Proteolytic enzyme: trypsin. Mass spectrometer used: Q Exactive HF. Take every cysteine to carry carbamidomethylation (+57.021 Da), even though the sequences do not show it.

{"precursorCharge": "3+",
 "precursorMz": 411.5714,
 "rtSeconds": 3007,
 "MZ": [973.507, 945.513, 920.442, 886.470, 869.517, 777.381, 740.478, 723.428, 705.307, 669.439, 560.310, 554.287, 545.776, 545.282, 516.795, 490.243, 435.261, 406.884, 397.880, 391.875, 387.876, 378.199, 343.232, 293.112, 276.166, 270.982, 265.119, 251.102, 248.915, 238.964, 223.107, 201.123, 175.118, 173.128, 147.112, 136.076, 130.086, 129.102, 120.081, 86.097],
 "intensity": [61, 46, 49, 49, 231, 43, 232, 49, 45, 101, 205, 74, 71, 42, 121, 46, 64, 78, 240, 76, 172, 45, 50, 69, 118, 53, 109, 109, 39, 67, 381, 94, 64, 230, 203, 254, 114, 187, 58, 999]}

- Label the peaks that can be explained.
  {"y1": 147.112, "y3": 343.232, "y6": 669.439, "y7": 740.478, "y8": 869.517, "y8^2+": 435.261, "y9^2+": 516.795, "y10^2+": 560.310, "b2": 201.123, "b7": 777.381, "y1-H2O": 129.102, "y1-NH3": 130.086, "a2": 173.128, "int SY-CO": 223.107, "int SY": 251.102, "int YE-CO": 265.119, "int YE": 293.112, "imm L/I": 86.097, "imm Y": 136.076}

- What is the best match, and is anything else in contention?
  LSYEAGRIPVK 99%

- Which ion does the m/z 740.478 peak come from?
  m/z 740.478 is identified as y7, representing the last 7 residues (AGRIPVK), charge 1+.